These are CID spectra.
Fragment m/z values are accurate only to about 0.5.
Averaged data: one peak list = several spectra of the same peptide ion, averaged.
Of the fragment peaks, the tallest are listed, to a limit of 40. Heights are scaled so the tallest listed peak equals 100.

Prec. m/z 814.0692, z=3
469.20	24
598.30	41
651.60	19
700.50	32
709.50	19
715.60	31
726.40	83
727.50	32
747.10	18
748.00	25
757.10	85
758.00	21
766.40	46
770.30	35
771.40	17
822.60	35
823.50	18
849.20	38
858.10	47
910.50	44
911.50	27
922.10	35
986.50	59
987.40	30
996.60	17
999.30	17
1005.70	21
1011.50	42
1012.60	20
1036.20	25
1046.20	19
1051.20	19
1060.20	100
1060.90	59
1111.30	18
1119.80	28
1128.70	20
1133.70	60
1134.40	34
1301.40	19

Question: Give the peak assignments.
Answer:
469.20 y3
598.30 y4
910.50 y7
1011.50 y8
1005.70 y17++
1128.70 y19++
651.60 b12++
715.60 b13++
822.60 b15++
922.10 b17++
986.50 b18++
1060.20 b19++
1133.70 b20++
996.60 y17-H2O++
1046.20 y18-H2O++
1051.20 b19-H2O++
726.40 y5 or b7
858.10 y14++ or b16++
911.50 y7 13C
1012.60 y8 13C

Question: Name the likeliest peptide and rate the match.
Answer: IAFVTGHPEYDAQTLAQEFFR (99%)

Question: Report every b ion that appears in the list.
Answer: b12, b13, b15, b17, b18, b19 and b20.

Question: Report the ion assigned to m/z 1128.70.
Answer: The peak at m/z 1128.70 belongs to y19++, i.e. the last 19 residues (FVTGHPEYDAQTLAQEFFR), charge 2+.

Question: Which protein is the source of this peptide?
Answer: Homoserine O-succinyltransferase (metAS, P07623), residues 229 to 249.

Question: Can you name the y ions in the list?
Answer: y3, y4, y7, y8, y17 and y19.